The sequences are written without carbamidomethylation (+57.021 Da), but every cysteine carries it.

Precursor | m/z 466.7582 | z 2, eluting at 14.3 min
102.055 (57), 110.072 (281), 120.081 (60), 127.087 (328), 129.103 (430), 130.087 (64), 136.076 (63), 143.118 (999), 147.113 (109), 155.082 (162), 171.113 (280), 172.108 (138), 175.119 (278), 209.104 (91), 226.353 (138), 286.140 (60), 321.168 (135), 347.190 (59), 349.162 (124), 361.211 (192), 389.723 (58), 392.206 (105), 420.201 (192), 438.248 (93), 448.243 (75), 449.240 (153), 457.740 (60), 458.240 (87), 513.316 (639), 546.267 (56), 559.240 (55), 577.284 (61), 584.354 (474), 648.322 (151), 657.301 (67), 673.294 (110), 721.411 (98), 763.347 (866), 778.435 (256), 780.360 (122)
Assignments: 513.316 (y4); 584.354 (y5); 127.087 (a2); 110.072 (imm H); 175.119 (y1); 778.435 (y7); 361.211 (y6^2); 420.201 (b5); 155.082 (b2); 321.168 (a4); 349.162 (b4); 392.206 (a5); 721.411 (y6); 438.248 (y8^2); 209.104 (internal HA); 458.240 (parent-NH3^2); 389.723 (y7^2)
Sequence: GPGHAPLQR
Conf.: very high, 99%
Modifications: none | Intensity explained: 46% | Bond coverage: 6 of 8 | Protein: Protein FAM83G (FAM83G, A6ND36) | Residues: 548-556 | Organism: Homo sapiens | Neutral mass: 931.502 Da | Cleavage: one end was not made by the enzyme

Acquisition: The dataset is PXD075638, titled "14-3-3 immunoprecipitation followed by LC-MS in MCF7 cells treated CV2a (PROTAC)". Sample origin: Homo sapiens. The study tests whether a molecular glue-based PROTAC (CV2a), linking a 14-3-3/ERα stabilizer to a VHL ligand, stabilizes the 14-3-3/ERα complex in cells. MCF7 cells were treated with vehicle (DMSO) or 10 µM CV2a for 6 or 24 h, and endogenous 14-3-3 was immunoprecipitated and its interactors were profiled by label-free LC-MS/MS. The sample: strain: MCF7; material: cells; extract: pan-14-3-3 immunoprecipitation. The peptides come from proteins digested with trypsin. Run on Orbitrap Exploris 480, fragmented with HCD.